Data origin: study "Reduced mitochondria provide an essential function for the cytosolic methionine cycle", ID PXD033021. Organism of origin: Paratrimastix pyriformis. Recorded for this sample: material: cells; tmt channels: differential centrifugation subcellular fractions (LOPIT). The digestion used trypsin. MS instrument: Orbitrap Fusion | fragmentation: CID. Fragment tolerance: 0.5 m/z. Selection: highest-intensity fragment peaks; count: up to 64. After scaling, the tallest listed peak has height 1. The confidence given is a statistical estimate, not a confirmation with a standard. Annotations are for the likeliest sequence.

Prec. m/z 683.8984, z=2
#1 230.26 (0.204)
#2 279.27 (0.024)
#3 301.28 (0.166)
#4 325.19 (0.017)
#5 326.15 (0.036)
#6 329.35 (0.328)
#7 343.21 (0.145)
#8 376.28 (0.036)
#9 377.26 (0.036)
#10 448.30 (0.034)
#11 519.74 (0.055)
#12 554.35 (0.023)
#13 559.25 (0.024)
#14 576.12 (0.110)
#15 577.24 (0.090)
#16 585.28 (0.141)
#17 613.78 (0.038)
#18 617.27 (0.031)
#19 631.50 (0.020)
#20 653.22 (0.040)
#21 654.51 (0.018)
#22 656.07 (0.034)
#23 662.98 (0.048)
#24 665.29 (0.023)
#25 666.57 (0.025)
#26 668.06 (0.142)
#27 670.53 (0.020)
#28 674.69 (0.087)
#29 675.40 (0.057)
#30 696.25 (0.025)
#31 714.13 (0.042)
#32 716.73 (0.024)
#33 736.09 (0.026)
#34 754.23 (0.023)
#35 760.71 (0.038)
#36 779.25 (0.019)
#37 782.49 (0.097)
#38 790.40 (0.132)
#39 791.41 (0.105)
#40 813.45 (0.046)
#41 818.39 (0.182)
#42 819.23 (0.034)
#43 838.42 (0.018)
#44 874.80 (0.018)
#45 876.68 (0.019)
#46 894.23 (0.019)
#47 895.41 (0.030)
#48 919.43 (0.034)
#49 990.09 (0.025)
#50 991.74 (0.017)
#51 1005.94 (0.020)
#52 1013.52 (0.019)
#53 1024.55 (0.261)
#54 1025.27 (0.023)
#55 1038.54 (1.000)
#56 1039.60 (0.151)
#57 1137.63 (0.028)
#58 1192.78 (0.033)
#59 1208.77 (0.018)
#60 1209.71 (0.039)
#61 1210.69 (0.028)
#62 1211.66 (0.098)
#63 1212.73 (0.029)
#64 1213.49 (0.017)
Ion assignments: 301.28 is a1; 325.19 is y3-H2O; 326.15 is y3-NH3; 329.35 is b1; 343.21 is y3; 519.74 is y9++; 554.35 is b3; 585.28 is y5; 674.69 is parent-H2O++; 782.49 is b5; 813.45 is y7; 895.41 is b6; 1024.55 is b7; 1038.54 is y9; 1039.60 is y9 13C; 1192.78 is b9
Likeliest peptide: [+229.1629]-VPQVELEPAR
Match confidence: 99%
Molecular formula: C58[13C]4H104N15[15N]O18 | Calculated mass: 1365.7819 Da | Precursor mass error: +0.3 ppm | Matched intensity: 55% | Bond coverage: 6 of 9 | Protein match: Dynein heavy chain, cytoplasmic (PAPYR_1884, A0ABQ8UVI2) | Residues: 2572-2581 | Order not shown by the fragments: P2-Q3, V4-E5, P8-A9